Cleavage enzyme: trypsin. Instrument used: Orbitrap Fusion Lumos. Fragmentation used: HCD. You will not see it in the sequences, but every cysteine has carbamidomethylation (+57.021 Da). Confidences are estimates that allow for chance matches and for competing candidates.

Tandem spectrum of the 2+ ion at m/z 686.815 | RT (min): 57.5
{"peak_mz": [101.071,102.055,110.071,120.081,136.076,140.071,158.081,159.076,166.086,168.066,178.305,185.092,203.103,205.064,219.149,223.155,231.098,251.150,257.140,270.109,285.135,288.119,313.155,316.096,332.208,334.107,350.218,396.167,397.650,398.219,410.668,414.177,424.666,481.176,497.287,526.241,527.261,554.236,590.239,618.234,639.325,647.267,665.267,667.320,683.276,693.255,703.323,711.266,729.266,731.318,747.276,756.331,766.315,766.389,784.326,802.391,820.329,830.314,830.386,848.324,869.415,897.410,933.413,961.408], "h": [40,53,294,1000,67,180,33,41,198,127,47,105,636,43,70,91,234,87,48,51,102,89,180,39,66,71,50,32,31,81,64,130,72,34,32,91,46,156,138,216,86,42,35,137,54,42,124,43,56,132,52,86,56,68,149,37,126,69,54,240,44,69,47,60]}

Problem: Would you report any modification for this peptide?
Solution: Yes, as follows: oxidation on M4.

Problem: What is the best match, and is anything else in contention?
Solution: TEGM[Oxidation]EFHIVFF
Est. probability: 0.99

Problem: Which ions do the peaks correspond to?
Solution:
| m/z | ion |
|---|---|
| 166.086 | y1 |
| 313.155 | y2 |
| 231.098 | b2 |
| 288.119 | b3 |
| 711.266 | b6 |
| 848.324 | b7 |
| 424.666 | b7 2+ |
| 961.408 | b8 |
| 270.109 | b3-H2O |
| 647.267 | b6-CH4SO |
| 693.255 | b6-H2O |
| 784.326 | b7-CH4SO |
| 830.314 | b7-H2O |
| 897.410 | b8-CH4SO |
| 203.103 | a2 |
| 820.329 | a7 |
| 933.413 | a8 |
| 205.064 | int(GM[Oxidation]) |
| 223.155 | int(HI-CO) |
| 251.150 | int(HI) |
| 257.140 | int(FH-CO) |
| 285.135 | int(FH) |
| 316.096 | int(EGM[Oxidation]-H2O) |
| 334.107 | int(EGM[Oxidation]) |
| 350.218 | int(HIV) |
| 396.167 | int(EFH-H2O) |
| 398.219 | int(FHI) |
| 414.177 | int(EFH) |
| 481.176 | int(GM[Oxidation]EF) |
| 497.287 | int(FHIV) |
| 527.261 | int(EFHI) |
| 102.055 | immonium E |
| 110.071 | immonium H |
| 120.081 | immonium F |